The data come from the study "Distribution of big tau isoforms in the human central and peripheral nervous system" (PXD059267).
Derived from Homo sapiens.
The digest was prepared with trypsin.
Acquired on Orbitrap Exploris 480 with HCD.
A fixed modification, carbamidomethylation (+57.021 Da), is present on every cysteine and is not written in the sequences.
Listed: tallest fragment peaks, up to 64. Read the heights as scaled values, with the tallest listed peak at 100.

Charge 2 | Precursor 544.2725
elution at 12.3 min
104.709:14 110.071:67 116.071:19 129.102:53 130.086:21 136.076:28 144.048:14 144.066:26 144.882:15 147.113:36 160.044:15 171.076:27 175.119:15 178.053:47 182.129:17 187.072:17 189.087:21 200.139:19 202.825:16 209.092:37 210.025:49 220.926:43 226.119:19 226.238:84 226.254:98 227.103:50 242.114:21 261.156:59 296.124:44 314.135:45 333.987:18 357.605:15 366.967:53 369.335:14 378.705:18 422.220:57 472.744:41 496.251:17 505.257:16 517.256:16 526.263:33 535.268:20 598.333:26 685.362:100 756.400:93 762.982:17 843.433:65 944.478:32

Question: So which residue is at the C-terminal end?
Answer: K, that is, lysine.

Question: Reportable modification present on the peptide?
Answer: Yes. The peptide carries the following: acetylation on the N-terminus.

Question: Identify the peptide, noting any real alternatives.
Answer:
#1 [Acetyl]-TTSASSHLNK	99%

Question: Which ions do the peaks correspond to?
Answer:
- H immonium, 110.071
- a1+, 116.071
- y1-H2O+, 129.102
- y1-NH3+, 130.086
- b1+, 144.066
- y1+, 147.113
- internal TS-H2O, 171.076
- internal TS, 189.087
- b2-H2O+, 227.103
- y2+, 261.156
- b3-H2O+, 314.135
- y7++, 378.705
- y8++, 422.220
- y9++, 472.744
- precursor-H2O++, 535.268
- y5+, 598.333
- y6+, 685.362
- y7+, 756.400
- y8+, 843.433
- y9+, 944.478

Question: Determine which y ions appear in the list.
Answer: y1, y2, y5, y6, y7, y8 and y9.

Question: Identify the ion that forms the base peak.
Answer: The signal at m/z 685.362 is annotated y6+: the last 6 residues (SSHLNK), charge 1+.

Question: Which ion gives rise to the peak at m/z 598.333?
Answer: m/z 598.333 is due to y5+, that is, the last 5 residues (SHLNK), charge 1+.